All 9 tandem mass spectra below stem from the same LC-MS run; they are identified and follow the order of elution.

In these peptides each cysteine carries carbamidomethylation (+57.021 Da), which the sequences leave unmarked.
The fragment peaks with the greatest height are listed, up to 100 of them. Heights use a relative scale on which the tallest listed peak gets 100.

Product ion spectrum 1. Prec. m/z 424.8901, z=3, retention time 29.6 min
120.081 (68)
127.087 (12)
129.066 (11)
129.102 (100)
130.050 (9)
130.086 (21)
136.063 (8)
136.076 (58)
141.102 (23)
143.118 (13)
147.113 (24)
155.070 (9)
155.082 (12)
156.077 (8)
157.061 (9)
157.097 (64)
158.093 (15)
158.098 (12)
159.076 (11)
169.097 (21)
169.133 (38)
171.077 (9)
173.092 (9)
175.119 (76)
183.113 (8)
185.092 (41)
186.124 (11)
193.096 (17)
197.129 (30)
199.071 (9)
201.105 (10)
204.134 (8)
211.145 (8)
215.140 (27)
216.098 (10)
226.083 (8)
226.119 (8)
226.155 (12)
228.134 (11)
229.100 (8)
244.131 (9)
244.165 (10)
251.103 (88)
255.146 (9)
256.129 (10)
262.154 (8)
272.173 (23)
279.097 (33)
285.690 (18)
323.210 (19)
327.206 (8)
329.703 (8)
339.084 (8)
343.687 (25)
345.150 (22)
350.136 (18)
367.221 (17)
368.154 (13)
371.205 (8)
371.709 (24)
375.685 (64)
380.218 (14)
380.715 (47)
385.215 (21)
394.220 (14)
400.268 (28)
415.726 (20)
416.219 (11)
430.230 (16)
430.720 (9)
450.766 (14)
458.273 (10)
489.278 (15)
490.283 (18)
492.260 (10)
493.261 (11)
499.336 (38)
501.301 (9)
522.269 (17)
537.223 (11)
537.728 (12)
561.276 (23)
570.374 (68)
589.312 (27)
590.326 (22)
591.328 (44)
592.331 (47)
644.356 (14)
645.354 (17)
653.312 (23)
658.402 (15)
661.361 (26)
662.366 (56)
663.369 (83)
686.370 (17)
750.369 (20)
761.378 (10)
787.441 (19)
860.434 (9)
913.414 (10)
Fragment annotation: y1 175.119, y5 658.402, y5 2+ 329.703, y6 787.441, y6 2+ 394.220, y7 2+ 450.766, y1-NH3 158.093, y6-H2O 2+ 385.215, b2-H2O 226.083, a2 216.098
Peptide matches: {"NEEIENQLKR": "good"}

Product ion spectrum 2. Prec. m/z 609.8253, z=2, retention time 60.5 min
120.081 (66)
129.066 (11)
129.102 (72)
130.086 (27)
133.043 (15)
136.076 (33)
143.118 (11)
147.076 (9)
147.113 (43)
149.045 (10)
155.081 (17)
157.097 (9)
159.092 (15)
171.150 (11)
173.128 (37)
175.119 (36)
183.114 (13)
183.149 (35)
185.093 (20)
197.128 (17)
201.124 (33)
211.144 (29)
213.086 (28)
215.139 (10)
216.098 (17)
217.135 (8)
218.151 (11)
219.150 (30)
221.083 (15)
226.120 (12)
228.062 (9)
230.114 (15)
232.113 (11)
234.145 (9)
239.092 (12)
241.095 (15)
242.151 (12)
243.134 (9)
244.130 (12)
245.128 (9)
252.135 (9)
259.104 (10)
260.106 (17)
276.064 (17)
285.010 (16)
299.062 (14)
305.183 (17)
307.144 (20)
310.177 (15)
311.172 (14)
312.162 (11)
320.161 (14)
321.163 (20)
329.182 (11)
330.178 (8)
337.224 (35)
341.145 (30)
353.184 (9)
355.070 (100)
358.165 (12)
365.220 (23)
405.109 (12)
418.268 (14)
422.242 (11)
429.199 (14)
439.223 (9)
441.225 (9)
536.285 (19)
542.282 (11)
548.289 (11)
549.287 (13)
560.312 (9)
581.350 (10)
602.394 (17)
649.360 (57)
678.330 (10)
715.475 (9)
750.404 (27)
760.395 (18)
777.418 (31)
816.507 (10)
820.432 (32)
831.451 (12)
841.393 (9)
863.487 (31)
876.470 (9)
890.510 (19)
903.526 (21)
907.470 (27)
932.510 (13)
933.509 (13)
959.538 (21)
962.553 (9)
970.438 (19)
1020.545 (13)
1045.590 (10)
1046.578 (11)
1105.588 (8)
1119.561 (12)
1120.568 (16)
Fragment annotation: y1 147.113, y2 234.145, y3 305.183, y4 418.268, y6 602.394, y7 715.475, y9 959.538, y10 1119.561, b2 260.106, y1-H2O 129.102, y1-NH3 130.086, a2 232.113, C(cam) immonium 133.043, y10 iso1 1120.568
Peptide matches: {"VCDEIAIIASK": "good"}

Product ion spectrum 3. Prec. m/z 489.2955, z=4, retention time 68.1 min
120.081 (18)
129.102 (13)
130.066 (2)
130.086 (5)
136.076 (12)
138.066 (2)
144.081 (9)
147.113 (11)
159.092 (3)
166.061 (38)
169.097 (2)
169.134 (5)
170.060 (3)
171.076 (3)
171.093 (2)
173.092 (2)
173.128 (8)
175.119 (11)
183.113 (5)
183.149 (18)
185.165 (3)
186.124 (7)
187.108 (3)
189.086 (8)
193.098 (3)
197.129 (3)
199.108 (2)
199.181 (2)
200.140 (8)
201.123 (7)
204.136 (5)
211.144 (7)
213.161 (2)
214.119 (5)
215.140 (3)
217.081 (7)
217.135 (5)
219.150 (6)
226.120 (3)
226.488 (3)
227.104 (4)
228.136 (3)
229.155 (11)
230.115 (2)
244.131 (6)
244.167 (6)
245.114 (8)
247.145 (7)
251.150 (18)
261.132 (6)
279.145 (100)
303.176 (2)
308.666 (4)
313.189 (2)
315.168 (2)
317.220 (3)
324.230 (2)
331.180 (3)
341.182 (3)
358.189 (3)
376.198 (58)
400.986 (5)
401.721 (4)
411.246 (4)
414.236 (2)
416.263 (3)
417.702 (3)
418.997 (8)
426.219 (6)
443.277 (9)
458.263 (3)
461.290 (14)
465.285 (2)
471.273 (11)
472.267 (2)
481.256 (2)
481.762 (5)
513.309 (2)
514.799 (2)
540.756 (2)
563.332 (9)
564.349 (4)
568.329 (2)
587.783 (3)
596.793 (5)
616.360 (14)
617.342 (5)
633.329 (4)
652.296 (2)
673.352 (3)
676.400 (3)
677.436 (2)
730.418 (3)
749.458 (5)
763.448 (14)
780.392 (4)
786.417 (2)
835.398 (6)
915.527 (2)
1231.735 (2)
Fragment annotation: y1 147.113, y2 204.136, y3 317.220, y11 1231.735, y11 2+ 616.360, y11 3+ 411.246, b2 201.123, b4 414.236, b5 513.309, y1-H2O 129.102, y1-NH3 130.086, y2-H2O 186.124, y2-NH3 187.108, b2-H2O 183.113, a2 173.128
Peptide matches: {"VTVNVPIPQSVRPHIIGK": "good"}

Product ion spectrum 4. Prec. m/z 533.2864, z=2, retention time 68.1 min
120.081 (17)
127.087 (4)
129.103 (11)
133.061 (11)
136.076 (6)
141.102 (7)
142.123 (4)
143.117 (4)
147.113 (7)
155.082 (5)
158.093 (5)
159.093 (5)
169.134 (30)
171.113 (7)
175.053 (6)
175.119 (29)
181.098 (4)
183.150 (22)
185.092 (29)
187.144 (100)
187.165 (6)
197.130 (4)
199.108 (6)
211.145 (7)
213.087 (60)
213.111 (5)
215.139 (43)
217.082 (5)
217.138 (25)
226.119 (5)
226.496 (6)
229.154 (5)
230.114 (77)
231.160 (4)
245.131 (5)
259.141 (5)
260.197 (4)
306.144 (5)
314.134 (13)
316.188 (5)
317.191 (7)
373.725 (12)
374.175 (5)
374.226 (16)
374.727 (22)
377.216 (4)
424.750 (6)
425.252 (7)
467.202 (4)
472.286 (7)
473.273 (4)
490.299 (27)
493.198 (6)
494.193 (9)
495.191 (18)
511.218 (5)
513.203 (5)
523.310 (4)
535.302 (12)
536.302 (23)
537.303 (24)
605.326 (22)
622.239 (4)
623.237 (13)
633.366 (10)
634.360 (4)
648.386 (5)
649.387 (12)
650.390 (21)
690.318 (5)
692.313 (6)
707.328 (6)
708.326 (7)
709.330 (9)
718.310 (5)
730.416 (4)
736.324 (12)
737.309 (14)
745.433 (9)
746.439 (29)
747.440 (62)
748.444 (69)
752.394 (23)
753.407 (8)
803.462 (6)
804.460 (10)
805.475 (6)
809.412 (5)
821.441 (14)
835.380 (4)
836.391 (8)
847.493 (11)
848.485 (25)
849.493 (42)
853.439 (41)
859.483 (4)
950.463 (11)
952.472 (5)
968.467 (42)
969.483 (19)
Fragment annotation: y1 147.113, y2 260.197, y4 536.302, y5 633.366, y7 821.441, y8 952.472, b2 245.131, y1-H2O 129.103, a2 217.138, F immonium 120.081
Peptide matches: {"IMTSPFELK": "good"}

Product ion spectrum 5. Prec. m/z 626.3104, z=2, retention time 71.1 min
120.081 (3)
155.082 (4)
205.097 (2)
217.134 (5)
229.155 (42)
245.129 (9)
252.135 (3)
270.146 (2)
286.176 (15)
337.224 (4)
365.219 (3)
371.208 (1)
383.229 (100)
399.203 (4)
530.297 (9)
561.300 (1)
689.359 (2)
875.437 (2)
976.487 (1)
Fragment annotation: y5 561.300, y6 689.359, y7 875.437, y8 976.487, b2 205.097, F immonium 120.081
Peptide matches: {"FGATWQDLTGR": "good"}

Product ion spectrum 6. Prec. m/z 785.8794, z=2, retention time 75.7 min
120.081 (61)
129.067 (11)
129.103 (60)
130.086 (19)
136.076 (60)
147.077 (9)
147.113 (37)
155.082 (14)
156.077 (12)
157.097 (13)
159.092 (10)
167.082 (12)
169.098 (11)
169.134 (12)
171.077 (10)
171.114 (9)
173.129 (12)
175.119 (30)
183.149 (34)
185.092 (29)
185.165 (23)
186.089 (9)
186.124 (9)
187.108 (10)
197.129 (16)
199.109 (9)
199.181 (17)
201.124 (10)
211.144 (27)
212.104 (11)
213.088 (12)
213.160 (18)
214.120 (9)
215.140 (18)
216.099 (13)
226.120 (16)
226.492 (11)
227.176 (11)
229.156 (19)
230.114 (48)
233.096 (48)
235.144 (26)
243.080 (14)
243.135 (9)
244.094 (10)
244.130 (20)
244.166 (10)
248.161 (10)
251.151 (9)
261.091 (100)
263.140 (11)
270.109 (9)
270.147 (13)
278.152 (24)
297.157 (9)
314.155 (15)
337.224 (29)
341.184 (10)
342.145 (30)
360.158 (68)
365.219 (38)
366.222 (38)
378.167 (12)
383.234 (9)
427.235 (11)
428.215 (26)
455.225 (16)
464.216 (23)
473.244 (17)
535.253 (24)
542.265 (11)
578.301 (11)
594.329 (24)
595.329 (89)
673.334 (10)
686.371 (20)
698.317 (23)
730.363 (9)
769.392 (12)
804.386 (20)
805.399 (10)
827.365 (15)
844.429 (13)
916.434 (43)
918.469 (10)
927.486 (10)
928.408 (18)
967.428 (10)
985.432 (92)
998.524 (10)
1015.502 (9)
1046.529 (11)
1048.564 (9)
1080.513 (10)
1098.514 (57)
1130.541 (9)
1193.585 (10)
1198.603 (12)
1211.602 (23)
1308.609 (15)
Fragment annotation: y1 147.113, y2 278.152, y4 464.216, y5 535.253, y6 698.317, y7 827.365, y8 928.408, y9 985.432, y10 1098.514, y11 1211.602, b2 261.091, b3 360.158, b4 473.244, y1-H2O 129.103, y1-NH3 130.086, y9-H2O 967.428, y10-H2O 1080.513, y11-H2O 1193.585, b2-H2O 243.080, b3-H2O 342.145, b4-H2O 455.225, a2 233.096, Y immonium 136.076
Peptide matches: {"EMVILGTEYAGEMK": "firm"}

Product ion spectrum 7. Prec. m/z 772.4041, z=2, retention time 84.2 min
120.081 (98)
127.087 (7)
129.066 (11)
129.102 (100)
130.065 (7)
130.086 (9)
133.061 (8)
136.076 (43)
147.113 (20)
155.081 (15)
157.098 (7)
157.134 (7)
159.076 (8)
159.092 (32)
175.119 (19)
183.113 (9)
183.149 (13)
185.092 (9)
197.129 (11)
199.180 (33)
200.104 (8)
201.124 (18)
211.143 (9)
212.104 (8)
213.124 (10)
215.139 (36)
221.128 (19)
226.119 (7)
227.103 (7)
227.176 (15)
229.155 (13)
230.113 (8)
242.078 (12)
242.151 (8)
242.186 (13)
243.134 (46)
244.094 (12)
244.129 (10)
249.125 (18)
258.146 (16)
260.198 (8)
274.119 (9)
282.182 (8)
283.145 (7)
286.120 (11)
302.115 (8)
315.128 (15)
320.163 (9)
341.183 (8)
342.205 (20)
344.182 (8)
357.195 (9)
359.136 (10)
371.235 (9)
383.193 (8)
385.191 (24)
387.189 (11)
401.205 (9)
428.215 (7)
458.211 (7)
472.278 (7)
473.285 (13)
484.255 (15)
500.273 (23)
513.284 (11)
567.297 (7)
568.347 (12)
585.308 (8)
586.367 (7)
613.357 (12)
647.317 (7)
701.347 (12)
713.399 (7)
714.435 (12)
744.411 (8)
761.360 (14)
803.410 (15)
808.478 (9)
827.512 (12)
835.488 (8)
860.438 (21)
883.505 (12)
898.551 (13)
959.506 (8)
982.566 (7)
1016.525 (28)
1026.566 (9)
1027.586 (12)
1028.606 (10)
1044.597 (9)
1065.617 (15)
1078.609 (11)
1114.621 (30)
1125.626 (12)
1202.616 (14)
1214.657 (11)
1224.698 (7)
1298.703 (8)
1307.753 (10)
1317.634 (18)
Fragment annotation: y1 147.113, y2 260.198, y5 647.317, y6 761.360, y7 860.438, y8 959.506, y9 1016.525, y10 1202.616, y11 1317.634, b2 227.176, b3 342.205, b5 585.308, y1-H2O 129.102, y1-NH3 130.086, y2-H2O 242.186, y3-H2O 371.235, y4-H2O 500.273, b5-H2O 567.297, a2 199.180, internal-DWG 359.136, W immonium 159.092
Peptide matches: {"ILDWGVVNEEELK": "firm"}

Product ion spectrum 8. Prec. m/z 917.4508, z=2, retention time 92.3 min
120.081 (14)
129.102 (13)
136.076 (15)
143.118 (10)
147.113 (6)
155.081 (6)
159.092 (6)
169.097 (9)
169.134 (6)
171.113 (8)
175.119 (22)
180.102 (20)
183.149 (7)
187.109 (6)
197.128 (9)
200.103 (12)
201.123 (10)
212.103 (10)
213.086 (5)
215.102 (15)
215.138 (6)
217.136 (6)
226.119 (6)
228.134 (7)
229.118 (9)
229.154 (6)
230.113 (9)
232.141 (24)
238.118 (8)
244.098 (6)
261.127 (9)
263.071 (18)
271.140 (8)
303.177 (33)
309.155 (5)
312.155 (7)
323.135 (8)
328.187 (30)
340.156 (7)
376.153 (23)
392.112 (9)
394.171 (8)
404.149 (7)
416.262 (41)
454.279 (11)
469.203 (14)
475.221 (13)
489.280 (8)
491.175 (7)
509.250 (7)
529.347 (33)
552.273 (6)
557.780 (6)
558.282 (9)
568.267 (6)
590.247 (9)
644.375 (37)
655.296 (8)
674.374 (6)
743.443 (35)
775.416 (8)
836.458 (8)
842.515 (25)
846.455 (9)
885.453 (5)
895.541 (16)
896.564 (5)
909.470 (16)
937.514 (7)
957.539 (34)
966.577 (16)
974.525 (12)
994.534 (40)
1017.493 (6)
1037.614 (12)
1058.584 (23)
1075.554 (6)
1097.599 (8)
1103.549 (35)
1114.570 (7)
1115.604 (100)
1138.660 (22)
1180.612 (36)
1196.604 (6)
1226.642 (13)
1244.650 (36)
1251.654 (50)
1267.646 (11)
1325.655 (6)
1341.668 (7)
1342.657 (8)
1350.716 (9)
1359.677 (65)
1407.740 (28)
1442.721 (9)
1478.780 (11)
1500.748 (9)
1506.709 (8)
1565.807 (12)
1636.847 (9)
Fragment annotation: y1 175.119, y2 232.141, y3 303.177, y4 416.262, y5 529.347, y6 644.375, y7 743.443, y8 842.515, y9 957.539, y10 1058.584, y11 1115.604, y12 1244.650, y13 1359.677, y14 1506.709, b2 215.102, b3 328.187, b4 475.221, b5 590.247, y11-H2O 1097.599, y12-H2O 1226.642, y13-H2O 1341.668, y13-NH3 1342.657, y14-CH4SO 1442.721, b6-CH4SO 655.296, a2 187.109, p-CH4SO 2+ 885.453, internal-DL-CO 201.123, internal-DL 229.118, internal-LM[+15.9949] 261.127, internal-M[+15.9949]D 263.071, internal-DLM[+15.9949] 376.153, internal-M[+15.9949]DE 392.112
Peptide matches: {"VDLM[+15.9949]DEGTDVVDILAGR": "firm"}

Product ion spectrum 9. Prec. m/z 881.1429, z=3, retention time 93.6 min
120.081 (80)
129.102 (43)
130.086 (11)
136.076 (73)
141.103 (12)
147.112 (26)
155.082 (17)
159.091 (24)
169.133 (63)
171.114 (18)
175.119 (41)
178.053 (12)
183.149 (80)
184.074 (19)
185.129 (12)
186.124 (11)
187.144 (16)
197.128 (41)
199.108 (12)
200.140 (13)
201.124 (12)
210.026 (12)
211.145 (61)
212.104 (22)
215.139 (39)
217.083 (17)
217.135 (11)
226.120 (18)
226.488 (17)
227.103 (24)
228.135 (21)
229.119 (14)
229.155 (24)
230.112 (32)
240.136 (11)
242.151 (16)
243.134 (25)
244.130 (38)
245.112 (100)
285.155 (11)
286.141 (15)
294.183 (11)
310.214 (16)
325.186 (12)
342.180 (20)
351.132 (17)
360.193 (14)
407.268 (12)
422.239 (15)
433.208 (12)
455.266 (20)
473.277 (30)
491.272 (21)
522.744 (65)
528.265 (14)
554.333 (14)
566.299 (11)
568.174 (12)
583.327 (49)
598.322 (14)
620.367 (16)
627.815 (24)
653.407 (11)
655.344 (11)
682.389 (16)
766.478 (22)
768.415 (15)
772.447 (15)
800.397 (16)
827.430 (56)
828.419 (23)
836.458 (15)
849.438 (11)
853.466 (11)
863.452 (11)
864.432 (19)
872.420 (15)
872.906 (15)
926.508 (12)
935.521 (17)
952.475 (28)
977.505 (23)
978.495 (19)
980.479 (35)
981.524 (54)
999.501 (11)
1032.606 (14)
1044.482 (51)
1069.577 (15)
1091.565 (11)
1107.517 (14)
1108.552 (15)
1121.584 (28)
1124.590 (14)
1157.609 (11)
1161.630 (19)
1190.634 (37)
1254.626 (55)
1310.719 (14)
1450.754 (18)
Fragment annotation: y1 147.112, y5 566.299, y7 800.397, y9 1044.482, y9 2+ 522.744, y11 1254.626, y11 2+ 627.815, y13 1450.754, b2 243.134, b6 598.322, b7 655.344, b8 768.415, b10 981.524, y1-H2O 129.102, y1-NH3 130.086, y2-NH3 244.130, a2 215.139, internal-GQV 285.155, internal-PVP 294.183, internal-VPI 310.214, internal-GQVG 342.180, internal-VPIP 407.268, F immonium 120.081
Peptide matches: {"IEAGQVGINVPIPVPLPM[+15.9949]FSFTGNK": "good"}

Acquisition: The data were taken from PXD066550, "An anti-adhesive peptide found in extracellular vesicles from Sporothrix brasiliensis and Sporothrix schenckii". Species sampled: Sporothrix sp. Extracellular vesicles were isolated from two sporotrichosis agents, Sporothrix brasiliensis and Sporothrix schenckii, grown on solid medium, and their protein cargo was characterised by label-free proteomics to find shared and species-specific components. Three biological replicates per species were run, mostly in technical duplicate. Enzymatic digestion was performed using trypsin. Which instrument and fragmentation? Orbitrap Exploris 480 and HCD.